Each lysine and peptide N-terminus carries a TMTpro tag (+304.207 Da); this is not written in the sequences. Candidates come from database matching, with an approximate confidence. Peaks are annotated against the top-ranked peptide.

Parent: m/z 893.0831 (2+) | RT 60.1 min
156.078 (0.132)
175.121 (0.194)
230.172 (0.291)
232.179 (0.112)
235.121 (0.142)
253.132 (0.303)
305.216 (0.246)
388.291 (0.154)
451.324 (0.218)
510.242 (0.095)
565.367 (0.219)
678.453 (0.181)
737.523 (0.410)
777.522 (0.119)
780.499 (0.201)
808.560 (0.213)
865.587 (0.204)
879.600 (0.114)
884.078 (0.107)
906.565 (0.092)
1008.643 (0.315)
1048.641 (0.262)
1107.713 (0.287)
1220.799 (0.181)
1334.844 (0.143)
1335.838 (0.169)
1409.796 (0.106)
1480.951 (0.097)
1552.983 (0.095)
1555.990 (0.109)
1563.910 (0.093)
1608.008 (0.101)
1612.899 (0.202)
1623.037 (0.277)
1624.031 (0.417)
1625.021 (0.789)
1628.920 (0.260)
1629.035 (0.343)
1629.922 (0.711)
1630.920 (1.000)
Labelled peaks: 451.324: y(1), 565.367: y(2), 678.453: y(3), 777.522: y(4), 906.565: y(5), 1048.641: y(7), 737.523: b(1), 808.560: b(2), 879.600: b(3), 1008.643: b(4), 1107.713: b(5), 1220.799: b(6), 1334.844: b(7), 884.078: precursor-H2O^2+, 305.216: cleaved tag, 1335.838: b(7) M+1
Potential peptides:
1. KAAEVLNK: 99%
Modifications: only the fixed ones; Molecular formula: C62[13C]21H144N14[15N]6O21; Calculated monoisotopic mass: 1784.1342 Da; Error: +9.8 ppm; Explained intensity: 34%; From protein: Heterogeneous nuclear ribonucleoprotein M (Hnrnpm, Q9D0E1); Order not shown by the fragments: none

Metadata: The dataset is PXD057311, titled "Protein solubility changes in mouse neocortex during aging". Taxonomy: Mus musculus. Neocortex tissue fractions run on short gels, in-gel trypsin digestion, TMT 18-plex labelling, pooling, basic pH reverse phase fractionation, nano C18 LC-MS/MS (90 min gradient) in data-dependent HCD mode on an Orbitrap. The sample: run type: fraction series; material: neocortex; fraction: basic pH fraction 20. Enzymatic digestion was performed using trypsin. Instrument: Orbitrap Exploris 480; fragmentation: HCD.